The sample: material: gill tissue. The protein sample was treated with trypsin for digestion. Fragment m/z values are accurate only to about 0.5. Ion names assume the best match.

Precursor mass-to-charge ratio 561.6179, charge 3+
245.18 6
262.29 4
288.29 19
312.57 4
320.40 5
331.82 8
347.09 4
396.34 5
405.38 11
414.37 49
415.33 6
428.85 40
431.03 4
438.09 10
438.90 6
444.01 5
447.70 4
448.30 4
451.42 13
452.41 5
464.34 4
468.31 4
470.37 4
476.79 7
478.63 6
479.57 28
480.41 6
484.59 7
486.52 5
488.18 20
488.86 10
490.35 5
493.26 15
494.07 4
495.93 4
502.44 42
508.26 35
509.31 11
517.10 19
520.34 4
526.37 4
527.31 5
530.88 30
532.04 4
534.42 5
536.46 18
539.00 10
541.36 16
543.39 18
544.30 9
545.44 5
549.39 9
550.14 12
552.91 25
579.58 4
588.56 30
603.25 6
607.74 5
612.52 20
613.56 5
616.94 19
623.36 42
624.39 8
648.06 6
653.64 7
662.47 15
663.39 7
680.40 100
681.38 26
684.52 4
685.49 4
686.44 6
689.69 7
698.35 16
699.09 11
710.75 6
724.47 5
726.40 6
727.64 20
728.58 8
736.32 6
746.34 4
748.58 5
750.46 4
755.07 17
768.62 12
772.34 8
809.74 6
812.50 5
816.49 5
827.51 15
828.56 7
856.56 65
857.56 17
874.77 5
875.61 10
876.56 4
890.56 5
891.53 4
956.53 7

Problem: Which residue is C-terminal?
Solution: That is arginine (R).

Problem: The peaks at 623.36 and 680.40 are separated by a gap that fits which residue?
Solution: The separation is 57.04, consistent with glycine (G) at residue mass 57.02.

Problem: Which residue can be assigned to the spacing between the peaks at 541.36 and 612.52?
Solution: The separation is 71.16, consistent with alanine (A) at residue mass 71.04.

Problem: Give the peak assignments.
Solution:
- y2, 288.29
- y3, 451.42
- y4, 508.26
- y5, 623.36
- y6, 680.40
- y7, 827.51
- y7^2, 414.37
- y8, 956.53
- y9^2, 536.46
- b5, 541.36
- b6, 612.52
- b8, 856.56
- b8^2, 428.85
- b9^2, 502.44
- b10^2, 530.88
- b11^2, 588.56
- b12^2, 616.94
- b13^2, 698.35
- b14^2, 755.07
- y4-H2O, 490.35
- y3 M+1, 452.41
- y4 M+1, 509.31
- b6 M+1, 613.56
- y5 M+1, 624.39
- y6 M+1, 681.38
- y7 M+1, 828.56
- b8 M+1, 857.56

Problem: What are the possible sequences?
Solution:
* KLADIADEFGDGYIR	very strong

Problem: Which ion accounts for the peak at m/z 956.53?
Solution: m/z 956.53 is labelled y8, which refers to the last 8 residues (EFGDGYIR), charge 1+.